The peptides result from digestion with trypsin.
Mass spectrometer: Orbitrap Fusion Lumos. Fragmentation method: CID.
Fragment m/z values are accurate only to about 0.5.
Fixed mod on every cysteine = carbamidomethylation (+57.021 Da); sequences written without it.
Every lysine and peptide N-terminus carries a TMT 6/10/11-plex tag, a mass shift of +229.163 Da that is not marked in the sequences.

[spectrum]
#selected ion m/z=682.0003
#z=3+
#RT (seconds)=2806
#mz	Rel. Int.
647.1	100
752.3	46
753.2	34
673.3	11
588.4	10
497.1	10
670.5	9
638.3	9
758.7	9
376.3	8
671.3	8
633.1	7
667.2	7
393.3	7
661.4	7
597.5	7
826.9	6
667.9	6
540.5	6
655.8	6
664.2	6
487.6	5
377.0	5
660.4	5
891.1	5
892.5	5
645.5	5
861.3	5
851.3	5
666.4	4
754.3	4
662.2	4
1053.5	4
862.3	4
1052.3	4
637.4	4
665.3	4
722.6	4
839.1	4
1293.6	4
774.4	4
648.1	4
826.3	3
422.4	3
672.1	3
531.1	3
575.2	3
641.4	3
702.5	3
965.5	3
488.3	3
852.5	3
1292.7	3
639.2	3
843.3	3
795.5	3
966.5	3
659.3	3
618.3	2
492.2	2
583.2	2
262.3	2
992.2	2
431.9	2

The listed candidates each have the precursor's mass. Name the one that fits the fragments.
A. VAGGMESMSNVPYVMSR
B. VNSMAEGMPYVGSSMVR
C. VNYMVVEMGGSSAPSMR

A, VAGGMESMSNVPYVMSR. Looking at matched b and y ions, we get 14 for A, 3 for B and 2 for C.

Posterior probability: 99%
Peaks accounted for: 262.3 y2, 376.3 y3-NH3, 393.3 y3, 492.2 y4, 497.1 b8++, 540.5 b9++, 588.4 b10-H2O++, 637.4 y5-H2O, 645.5 b5, 647.1 b11++, 752.3 y6, 774.4 b6, 965.5 y8, 1292.7 b11